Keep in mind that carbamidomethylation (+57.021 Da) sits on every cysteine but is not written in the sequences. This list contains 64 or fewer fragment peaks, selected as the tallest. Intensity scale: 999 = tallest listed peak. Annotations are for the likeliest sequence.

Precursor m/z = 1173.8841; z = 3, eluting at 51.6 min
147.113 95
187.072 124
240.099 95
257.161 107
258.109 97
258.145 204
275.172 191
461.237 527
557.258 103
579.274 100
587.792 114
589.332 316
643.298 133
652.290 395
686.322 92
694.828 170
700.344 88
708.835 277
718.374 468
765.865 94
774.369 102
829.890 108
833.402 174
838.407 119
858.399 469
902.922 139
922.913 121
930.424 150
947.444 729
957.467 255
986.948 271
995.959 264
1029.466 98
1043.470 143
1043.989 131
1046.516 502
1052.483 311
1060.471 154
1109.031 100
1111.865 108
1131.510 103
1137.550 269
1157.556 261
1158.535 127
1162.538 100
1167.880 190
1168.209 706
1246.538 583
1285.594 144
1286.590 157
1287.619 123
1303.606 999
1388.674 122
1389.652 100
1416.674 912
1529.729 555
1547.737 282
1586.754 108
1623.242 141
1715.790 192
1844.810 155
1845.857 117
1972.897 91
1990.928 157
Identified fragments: 147.113 = y1 | 275.172 = y2 | 461.237 = y4 | 589.332 = y5 | 718.374 = y6 | 833.402 = y7 | 947.444 = y8 | 1046.516 = y9 | 587.792 = y10^2+ | 1303.606 = y11 | 1547.737 = y13 | 774.369 = y13^2+ | 838.407 = y14^2+ | 902.922 = y15^2+ | 1990.928 = y17 | 995.959 = y17^2+ | 1137.550 = y20^2+ | 1111.865 = y29^3+ | 187.072 = b2 | 1060.471 = b9 | 1131.510 = b10 | 1246.538 = b11 | 652.290 = b12^2+ | 708.835 = b13^2+ | 1529.729 = b14 | 1586.754 = b15 | 1715.790 = b16 | 858.399 = b16^2+ | 1844.810 = b17 | 922.913 = b17^2+ | 1972.897 = b18 | 986.948 = b18^2+ | 1052.483 = b19^2+ | 1109.031 = b20^2+ | 1623.242 = b29^2+ | 257.161 = y2-H2O | 258.145 = y2-NH3 | 930.424 = y8-NH3 | 1157.556 = y10-NH3 | 579.274 = y10-NH3^2+ | 1285.594 = y11-H2O | 1286.590 = y11-NH3 | 643.298 = y11-H2O^2+ | 700.344 = y12-NH3^2+ | 765.865 = y13-NH3^2+ | 829.890 = y14-NH3^2+ | 1043.989 = y18-NH3^2+ | 557.258 = b10-H2O^2+ | 1043.470 = b19-H2O^2+ | 1167.880 = precursor-H2O^3+ | 1168.209 = precursor-NH3^3+ | 240.099 = int(EQ-H2O) | 258.109 = int(EQ)
Leading candidate: EGTLREDVCADGLLGEEQMIEQVNDEKGEQK (0.98)
Modifications: only the fixed ones
Formula: C143H235N41O58S2
Intensity explained: 85%
Cleavages seen: 22 of 30
Stretches of unproven order: E1-G2, T3-C9, G28-E29

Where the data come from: Species sampled: Homo sapiens. Fragmentation | HCD.